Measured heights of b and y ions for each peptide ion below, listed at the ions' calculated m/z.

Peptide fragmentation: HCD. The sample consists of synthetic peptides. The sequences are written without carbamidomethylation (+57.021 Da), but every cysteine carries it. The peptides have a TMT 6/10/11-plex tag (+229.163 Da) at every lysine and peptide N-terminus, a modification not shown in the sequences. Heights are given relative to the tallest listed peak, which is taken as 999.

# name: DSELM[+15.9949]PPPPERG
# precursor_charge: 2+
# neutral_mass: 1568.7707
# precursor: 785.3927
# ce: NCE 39
232.140 Th, 270 = y2
326.674 Th, 10 = y6^2+
345.197 Th, 539 = b1
361.183 Th, 10 = y3
375.201 Th, 40 = y7^2+
432.229 Th, 190 = b2
458.236 Th, 90 = y4
555.289 Th, 220 = y5
561.272 Th, 999 = b3
652.341 Th, 250 = y6
674.356 Th, 769 = b4
749.394 Th, 779 = y7
821.391 Th, 200 = b5
896.429 Th, 20 = y8
918.444 Th, 20 = b6
1009.514 Th, 10 = y9
1225.588 Th, 10 = y11

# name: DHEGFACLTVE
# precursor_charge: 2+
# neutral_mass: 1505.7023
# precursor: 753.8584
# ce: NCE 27
148.060 Th, 62 = y1
247.129 Th, 156 = y2
348.177 Th, 62 = y3
408.198 Th, 94 = b5^2+
443.716 Th, 250 = b6^2+
461.261 Th, 31 = y4
482.256 Th, 62 = b2
523.732 Th, 999 = b7^2+
580.274 Th, 562 = b8^2+
611.299 Th, 94 = b3
621.291 Th, 125 = y5
630.798 Th, 749 = b9^2+
668.320 Th, 94 = b4
680.332 Th, 156 = b10^2+
815.389 Th, 219 = b5
886.426 Th, 468 = b6
1046.456 Th, 219 = b7
1159.540 Th, 250 = b8
1260.588 Th, 125 = b9

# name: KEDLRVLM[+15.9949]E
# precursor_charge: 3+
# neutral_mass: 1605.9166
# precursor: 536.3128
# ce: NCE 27
148.060 Th, 60 = y1
294.218 Th, 80 = b1^2+
295.096 Th, 80 = y2
358.739 Th, 120 = b2^2+
408.180 Th, 10 = y3
416.252 Th, 999 = b3^2+
472.794 Th, 20 = b4^2+
550.845 Th, 40 = b5^2+
600.379 Th, 20 = b6^2+
656.921 Th, 30 = b7^2+
730.439 Th, 10 = b8^2+
776.433 Th, 190 = y6
891.460 Th, 20 = y7

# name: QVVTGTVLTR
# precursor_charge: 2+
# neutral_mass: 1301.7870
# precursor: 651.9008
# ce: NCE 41
175.119 Th, 839 = y1
276.167 Th, 110 = y2
358.229 Th, 999 = b1
389.251 Th, 140 = y3
457.297 Th, 609 = b2
488.319 Th, 40 = y4
556.366 Th, 480 = b3
589.367 Th, 30 = y5
646.388 Th, 170 = y6
657.413 Th, 220 = b4
714.435 Th, 290 = b5
747.436 Th, 300 = y7
815.482 Th, 729 = b6
846.504 Th, 460 = y8
914.551 Th, 350 = b7
945.573 Th, 549 = y9
1027.635 Th, 100 = b8

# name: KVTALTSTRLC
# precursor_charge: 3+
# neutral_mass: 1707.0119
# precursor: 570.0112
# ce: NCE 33
179.048 Th, 632 = y1
292.133 Th, 333 = y2
294.218 Th, 616 = b1^2+
343.752 Th, 682 = b2^2+
394.276 Th, 999 = b3^2+
429.794 Th, 899 = b4^2+
448.234 Th, 50 = y3
486.336 Th, 832 = b5^2+
536.860 Th, 666 = b6^2+
549.281 Th, 33 = y4
580.376 Th, 383 = b7^2+
587.428 Th, 67 = b1
630.900 Th, 216 = b8^2+
636.313 Th, 300 = y5
708.951 Th, 50 = b9^2+
737.361 Th, 566 = y6
850.445 Th, 383 = y7
858.581 Th, 33 = b4
921.482 Th, 316 = y8
1022.530 Th, 316 = y9
1121.598 Th, 166 = y10

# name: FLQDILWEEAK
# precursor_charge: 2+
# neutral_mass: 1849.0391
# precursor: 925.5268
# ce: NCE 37
376.276 Th, 420 = y1
377.239 Th, 669 = b1
447.313 Th, 450 = y2
490.323 Th, 350 = b2
576.355 Th, 290 = y3
618.381 Th, 210 = b3
705.398 Th, 250 = y4
733.408 Th, 999 = b4
846.492 Th, 340 = b5
891.477 Th, 290 = y5
959.576 Th, 290 = b6
1004.561 Th, 180 = y6
1117.646 Th, 150 = y7
1145.656 Th, 70 = b7
1232.672 Th, 60 = y8
1274.698 Th, 70 = b8
1360.731 Th, 50 = y9
1403.741 Th, 50 = b9
1473.815 Th, 50 = y10

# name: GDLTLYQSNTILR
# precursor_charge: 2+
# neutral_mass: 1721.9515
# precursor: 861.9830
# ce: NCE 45
175.119 Th, 549 = y1
287.192 Th, 130 = b1
288.203 Th, 110 = y2
401.287 Th, 90 = y3
402.219 Th, 999 = b2
502.335 Th, 50 = y4
515.303 Th, 280 = b3
616.350 Th, 719 = b4
703.410 Th, 60 = y6
729.434 Th, 609 = b5
831.468 Th, 30 = y7
892.498 Th, 180 = b6
994.532 Th, 50 = y8
1020.556 Th, 70 = b7
1107.588 Th, 40 = b8
1321.747 Th, 40 = y11

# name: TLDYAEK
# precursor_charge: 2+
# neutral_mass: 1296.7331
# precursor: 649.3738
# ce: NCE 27
331.218 Th, 210 = b1
376.276 Th, 440 = y1
444.302 Th, 180 = b2
505.318 Th, 160 = y2
559.329 Th, 999 = b3
576.355 Th, 180 = y3
722.392 Th, 80 = b4
739.419 Th, 809 = y4
793.429 Th, 60 = b5
854.446 Th, 170 = y5
922.472 Th, 170 = b6
967.530 Th, 170 = y6